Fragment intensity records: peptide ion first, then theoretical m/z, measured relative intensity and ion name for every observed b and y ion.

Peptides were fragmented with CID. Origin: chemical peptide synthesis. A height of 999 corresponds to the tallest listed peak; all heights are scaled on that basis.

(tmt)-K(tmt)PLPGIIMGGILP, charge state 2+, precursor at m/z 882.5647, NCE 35
532.865; 10 b6^2+
587.322; 20 y6
654.928; 30 b8^2+
683.438; 20 b9^2+
711.949; 220 b10^2+
768.491; 569 b11^2+
797.565; 20 b3
825.033; 999 b12^2+
1064.723; 10 b6
1177.701; 10 y12

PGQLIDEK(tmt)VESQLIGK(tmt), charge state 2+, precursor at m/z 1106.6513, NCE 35
376.276; 250 y1
396.224; 40 b4
433.297; 450 y2
509.308; 40 b5
546.381; 190 y3
605.356; 20 b9^2+
624.335; 90 b6
659.465; 140 y4
669.877; 20 b10^2+
713.393; 30 b11^2+
730.466; 140 y9^2+
753.378; 30 b7
777.422; 40 b12^2+
787.524; 90 y5
794.987; 999 y10^2+
833.964; 40 b13^2+
852.501; 220 y11^2+
874.556; 350 y6
890.506; 20 b14^2+
909.043; 160 y12^2+
919.017; 40 b15^2+
965.585; 350 y13^2+
1003.599; 270 y7
1029.614; 360 y14^2+
1058.125; 240 y15^2+
1110.636; 60 b8
1209.704; 130 b9
1338.747; 170 b10
1425.779; 50 b11
1459.925; 90 y9
1553.837; 60 b12
1588.967; 80 y10
1666.921; 60 b13
1703.994; 60 y11
1780.005; 80 b14
1837.027; 20 b15

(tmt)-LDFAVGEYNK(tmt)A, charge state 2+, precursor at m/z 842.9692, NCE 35
343.254; 110 b1
427.234; 10 y5^2+
447.313; 60 y2
458.281; 430 b2
540.798; 20 y8^2+
561.356; 80 y3
605.350; 180 b3
614.332; 100 y9^2+
671.846; 30 y10^2+
676.387; 340 b4
724.419; 270 y4
775.455; 320 b5
798.445; 999 b10^2+
832.477; 30 b6
853.462; 50 y5
910.483; 509 y6
961.519; 140 b7
1009.552; 220 y7
1080.589; 170 y8
1124.583; 50 b8
1227.657; 370 y9
1238.625; 40 b9
1342.684; 140 y10

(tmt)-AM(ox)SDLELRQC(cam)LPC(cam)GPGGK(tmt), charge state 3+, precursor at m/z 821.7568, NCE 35
376.276; 45 y1
587.371; 45 y4
644.393; 45 y5
650.302; 91 b4
781.897; 45 b11^2+
786.421; 999 y12^2+
804.424; 45 y6
892.428; 91 b6
901.476; 136 y7
907.484; 272 y14^2+